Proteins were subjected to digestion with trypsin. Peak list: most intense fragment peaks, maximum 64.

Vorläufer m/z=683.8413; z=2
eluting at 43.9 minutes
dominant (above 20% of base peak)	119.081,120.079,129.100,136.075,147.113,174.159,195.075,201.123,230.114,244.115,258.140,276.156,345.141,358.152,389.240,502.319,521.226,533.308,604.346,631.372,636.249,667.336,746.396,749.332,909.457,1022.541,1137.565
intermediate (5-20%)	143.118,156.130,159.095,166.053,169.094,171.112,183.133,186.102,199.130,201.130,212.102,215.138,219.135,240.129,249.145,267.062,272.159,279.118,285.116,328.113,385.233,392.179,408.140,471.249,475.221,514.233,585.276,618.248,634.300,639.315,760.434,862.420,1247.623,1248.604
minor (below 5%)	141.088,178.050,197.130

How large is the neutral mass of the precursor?
Result 1365.668 Da; calc: (m/z − 1.00728) × 2.

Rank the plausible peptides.
TQDLYDELIEK, secure, 99%

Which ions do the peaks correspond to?
136.075 Imm-Y, 147.113 y1, 212.102 b2-H2O, 230.114 b2, 276.156 y2, 328.113 b3-NH3, 345.141 b3, 389.240 y3, 392.179 int. DLY, 408.140 int. YDE, 502.319 y4, 521.226 int. LYDE, 631.372 y5, 746.396 y6, 909.457 y7, 1022.541 y8, 1137.565 y9, 1247.623 y10-H2O, 1248.604 y10-NH3